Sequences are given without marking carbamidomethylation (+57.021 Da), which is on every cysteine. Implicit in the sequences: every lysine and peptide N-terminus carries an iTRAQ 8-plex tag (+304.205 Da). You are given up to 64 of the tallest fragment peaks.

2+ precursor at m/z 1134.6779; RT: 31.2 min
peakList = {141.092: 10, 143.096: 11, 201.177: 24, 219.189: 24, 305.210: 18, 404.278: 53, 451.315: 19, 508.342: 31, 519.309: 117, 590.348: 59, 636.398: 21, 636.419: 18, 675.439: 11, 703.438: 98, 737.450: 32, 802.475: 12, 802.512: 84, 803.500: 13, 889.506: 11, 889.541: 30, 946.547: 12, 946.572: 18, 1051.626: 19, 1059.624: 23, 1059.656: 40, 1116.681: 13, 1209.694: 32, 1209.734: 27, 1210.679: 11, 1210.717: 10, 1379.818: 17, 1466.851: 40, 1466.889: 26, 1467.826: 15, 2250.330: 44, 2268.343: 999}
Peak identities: 519.309 is b2, 703.438 is b4, 802.512 is b5, 590.348 is b3, 404.278 is b1, 737.450 is y5, 1209.694 is y11, 508.342 is y2, 889.541 is b6, 1059.624 is b8, 636.398 is y4, 1051.626 is y9, 451.315 is y1, 946.547 is b7, 675.439 is a4
Top hit: VDALVSGIGTGGTVTGAGK (99%)
Modifications: only the fixed ones | Elemental formula: C84[13C]14H170N26[15N]2O32 | Intensity explained: 31% | Bonds covered: 13 of 18 | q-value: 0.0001 | Order taken from the database: G9-T10, G11-V14, G16-A17

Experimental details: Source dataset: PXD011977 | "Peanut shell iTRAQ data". The sample originates from Arachis hypogaea. Recorded for this sample: run type: fraction series; material: shell; extract: high-pH reversed-phase peptide fraction; itraq channels: mixed treatment conditions. Protease for the digest: trypsin. The mass spectrometer was TripleTOF 5600.